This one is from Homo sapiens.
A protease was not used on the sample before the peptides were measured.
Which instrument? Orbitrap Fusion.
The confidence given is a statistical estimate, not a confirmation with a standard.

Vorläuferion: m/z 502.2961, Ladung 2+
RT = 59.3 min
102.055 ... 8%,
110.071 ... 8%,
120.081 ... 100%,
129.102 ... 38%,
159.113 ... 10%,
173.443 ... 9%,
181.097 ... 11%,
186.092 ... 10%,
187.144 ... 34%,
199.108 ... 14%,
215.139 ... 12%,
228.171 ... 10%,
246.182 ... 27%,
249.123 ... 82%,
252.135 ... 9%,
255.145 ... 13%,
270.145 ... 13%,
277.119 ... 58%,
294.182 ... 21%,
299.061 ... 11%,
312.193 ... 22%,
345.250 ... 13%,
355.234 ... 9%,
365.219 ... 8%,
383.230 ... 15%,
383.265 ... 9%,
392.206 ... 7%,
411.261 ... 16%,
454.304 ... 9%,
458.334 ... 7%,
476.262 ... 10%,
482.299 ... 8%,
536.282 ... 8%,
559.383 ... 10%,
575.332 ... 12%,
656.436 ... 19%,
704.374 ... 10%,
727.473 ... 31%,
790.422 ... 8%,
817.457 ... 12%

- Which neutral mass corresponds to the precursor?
  Multiplying (m/z − 1.00728) by 2 gives a neutral mass of 1002.578 Da.

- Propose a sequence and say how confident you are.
  #1 FEAPTIVKV, secure, 99%

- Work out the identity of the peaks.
  102.055 → imm E
120.081 → imm F
181.097 → int PT-H2O
187.144 → int TI-CO
199.108 → int PT
215.139 → int TI
228.171 → y2-H2O
246.182 → y2
249.123 → a2
252.135 → int APT-H2O
270.145 → int APT
277.119 → b2
294.182 → int PTI-H2O
312.193 → int PTI
345.250 → y3
355.234 → y7-H2O²⁺
383.230 → int APTI
411.261 → int PTIV
458.334 → y4
559.383 → y5
656.436 → y6
727.473 → y7

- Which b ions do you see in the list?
  b2.

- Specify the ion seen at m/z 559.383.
  mz=559.383; ion=y5; description=the last 5 residues (TIVKV), charge 1+

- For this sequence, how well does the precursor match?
  +2.7 ppm, based on a calculated m/z of 502.2948.